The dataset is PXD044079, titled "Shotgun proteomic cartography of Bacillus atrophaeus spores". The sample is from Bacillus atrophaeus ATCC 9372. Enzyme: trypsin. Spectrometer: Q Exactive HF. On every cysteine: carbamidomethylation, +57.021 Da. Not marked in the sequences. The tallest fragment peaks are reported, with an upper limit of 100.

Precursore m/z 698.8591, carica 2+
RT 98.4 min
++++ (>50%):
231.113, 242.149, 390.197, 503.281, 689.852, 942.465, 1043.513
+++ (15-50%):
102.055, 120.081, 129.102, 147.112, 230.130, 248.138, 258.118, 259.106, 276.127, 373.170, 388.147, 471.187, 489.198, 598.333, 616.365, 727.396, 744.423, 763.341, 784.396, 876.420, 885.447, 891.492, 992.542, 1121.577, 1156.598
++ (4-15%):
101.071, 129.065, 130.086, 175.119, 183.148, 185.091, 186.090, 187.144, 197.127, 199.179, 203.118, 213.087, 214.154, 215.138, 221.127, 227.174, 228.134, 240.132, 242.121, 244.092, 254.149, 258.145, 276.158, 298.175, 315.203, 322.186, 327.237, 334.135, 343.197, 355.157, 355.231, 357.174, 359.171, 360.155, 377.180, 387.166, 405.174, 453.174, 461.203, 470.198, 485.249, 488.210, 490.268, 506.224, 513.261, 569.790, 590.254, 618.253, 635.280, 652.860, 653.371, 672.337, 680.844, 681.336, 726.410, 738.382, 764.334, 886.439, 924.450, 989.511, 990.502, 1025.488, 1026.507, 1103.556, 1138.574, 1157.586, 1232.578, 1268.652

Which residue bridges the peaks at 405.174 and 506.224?
They sit 101.050 apart, and that matches threonine (T) (residue mass 101.048).

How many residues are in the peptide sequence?
Residue count: 11.

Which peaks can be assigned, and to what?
{"147.112": "y1", "276.158": "y2", "390.197": "y3", "503.281": "y4", "616.365": "y5", "744.423": "y6", "891.492": "y7", "992.542": "y8", "1268.652": "y10", "405.174": "b3", "506.224": "b4", "129.102": "y1-H2O", "130.086": "y1-NH3", "258.145": "y2-H2O", "373.170": "y3-NH3", "726.410": "y6-H2O", "727.396": "y6-NH3", "259.106": "b2-NH3", "387.166": "b3-H2O", "388.147": "b3-NH3", "488.210": "b4-H2O", "489.198": "b4-NH3", "635.280": "b5-H2O", "763.341": "b6-H2O", "876.420": "b7-H2O", "989.511": "b8-H2O", "1103.556": "b9-H2O", "101.071": "a1", "248.138": "a2", "377.180": "a3", "689.852": "parent-H2O++", "199.179": "internal-IL-CO", "227.174": "internal-IL", "228.134": "internal-LN", "244.092": "internal-NE", "357.174": "internal-LNE", "490.268": "internal-TFQI", "102.055": "imm(E)", "120.081": "imm(F)"}

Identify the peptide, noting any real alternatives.
#1 QFETFQILNEK, high, 99%
Further peaks fit a co-eluting peptide: GAILTGTGEIYFR (2+, m/z 699.38): b2 129.065, y1 175.119, b3 242.149, y2 322.186, b4 355.231, y3 485.249, y4 598.333, y6 784.396, y7 885.447, y8 942.465, y9 1043.513, y10 1156.598